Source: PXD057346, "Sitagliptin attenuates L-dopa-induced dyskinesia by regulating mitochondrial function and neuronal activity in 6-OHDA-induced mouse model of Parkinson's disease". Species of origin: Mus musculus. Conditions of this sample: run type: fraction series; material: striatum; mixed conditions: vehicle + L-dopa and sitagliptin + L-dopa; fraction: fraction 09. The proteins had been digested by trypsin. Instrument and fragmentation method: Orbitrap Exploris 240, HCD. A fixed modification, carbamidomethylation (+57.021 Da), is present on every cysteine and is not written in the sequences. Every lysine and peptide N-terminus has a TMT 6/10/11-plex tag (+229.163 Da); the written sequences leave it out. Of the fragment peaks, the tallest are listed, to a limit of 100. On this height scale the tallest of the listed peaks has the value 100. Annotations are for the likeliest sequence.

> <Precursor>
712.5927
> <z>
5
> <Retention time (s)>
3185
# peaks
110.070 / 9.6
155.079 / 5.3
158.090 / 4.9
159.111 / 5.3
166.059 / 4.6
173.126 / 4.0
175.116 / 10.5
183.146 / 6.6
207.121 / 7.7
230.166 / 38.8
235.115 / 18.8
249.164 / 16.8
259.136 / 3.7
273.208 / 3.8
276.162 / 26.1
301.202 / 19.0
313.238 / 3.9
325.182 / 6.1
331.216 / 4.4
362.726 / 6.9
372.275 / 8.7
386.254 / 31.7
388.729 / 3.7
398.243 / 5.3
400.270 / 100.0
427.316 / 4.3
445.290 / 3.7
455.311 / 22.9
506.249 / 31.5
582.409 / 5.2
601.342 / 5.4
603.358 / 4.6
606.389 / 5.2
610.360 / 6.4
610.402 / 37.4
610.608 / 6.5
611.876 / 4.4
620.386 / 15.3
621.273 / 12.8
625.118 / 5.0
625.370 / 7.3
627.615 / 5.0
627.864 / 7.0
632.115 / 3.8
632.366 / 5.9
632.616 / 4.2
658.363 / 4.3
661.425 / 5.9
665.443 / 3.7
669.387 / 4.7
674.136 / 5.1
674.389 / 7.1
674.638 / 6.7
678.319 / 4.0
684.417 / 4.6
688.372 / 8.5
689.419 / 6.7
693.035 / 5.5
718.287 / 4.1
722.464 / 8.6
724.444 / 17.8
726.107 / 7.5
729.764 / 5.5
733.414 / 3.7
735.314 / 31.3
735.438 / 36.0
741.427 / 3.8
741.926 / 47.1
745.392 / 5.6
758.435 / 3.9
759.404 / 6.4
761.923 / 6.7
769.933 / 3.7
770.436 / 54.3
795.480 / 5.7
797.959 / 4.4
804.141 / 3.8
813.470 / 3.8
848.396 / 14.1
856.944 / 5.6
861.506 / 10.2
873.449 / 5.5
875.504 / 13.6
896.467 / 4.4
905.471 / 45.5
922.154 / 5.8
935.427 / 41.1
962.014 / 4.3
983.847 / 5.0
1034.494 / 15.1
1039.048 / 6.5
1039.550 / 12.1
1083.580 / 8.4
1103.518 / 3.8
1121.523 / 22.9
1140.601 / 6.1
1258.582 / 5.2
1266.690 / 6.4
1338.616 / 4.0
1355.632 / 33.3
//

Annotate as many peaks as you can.
| m/z | ion |
|---|---|
| 110.07 | Imm-H |
| 155.08 | int GP |
| 158.09 | y(1)-17 |
| 175.12 | y(1) |
| 207.12 | int PH-28 |
| 230.17 | whole tag |
| 235.12 | int PH |
| 259.14 | y(2)-17 |
| 273.21 | a(1) |
| 276.16 | y(2) |
| 301.20 | b(1) |
| 325.18 | int PLN |
| 372.28 | a(2) |
| 400.27 | b(2) |
| 427.32 | int PK-28 |
| 445.29 | int SK |
| 455.31 | int PK |
| 506.25 | y(4) |
| 582.41 | a(4) |
| 601.34 | int KQD |
| 610.40 | b(4) |
| 611.88 | b(8)-17^2 |
| 620.39 | b(8)^2 |
| 621.27 | y(5) |
| 658.36 | int KQDG |
| 665.44 | int PLPK |
| 678.32 | y(12)^2 |
| 684.42 | b(9)^2 |
| 688.37 | int SKQD |
| 689.42 | int PKPH |
| 693.04 | y(17)^3 |
| 718.29 | y(6)-17 |
| 724.44 | b(5) |
| 733.41 | b(10)-17^2 |
| 735.31 | y(6) |
| 735.44 | b(15)^3 |
| 741.93 | b(10)^2 |
| 761.92 | b(11)-17^2 |
| 770.44 | b(11)^2 |
| 795.48 | b(6) |
| 813.47 | b(17)^3 |
| 848.40 | y(7) |
| 856.94 | y(13)^2 |
| 875.50 | b(13)^2 |
| 896.47 | y(14)-18^2 |
| 905.47 | y(14)^2 |
| 922.15 | y(21)^3 |
| 935.43 | y(8) |
| 962.01 | y(15)^2 |
| 983.85 | y(23)^3 |
| 1034.49 | y(9) |
| 1039.05 | y(17)^2 |
| 1039.55 | y(17)^2 13C |
| 1103.52 | y(10)-18 |
| 1121.52 | y(10) |
| 1258.58 | y(11) |
| 1338.62 | y(12)-17 |
| 1355.63 | y(12) |

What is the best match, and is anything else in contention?
AVPLNASKQDGPLPKPHSVSLNDTETR
Certainty: high

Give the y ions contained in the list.
y1, y2, y4, y5, y6, y7, y8, y9, y10, y11, y12, y13, y14, y15, y17, y21 and y23.

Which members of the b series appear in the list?
b1, b2, b4, b5, b6, b8, b9, b10, b11, b13, b15 and b17.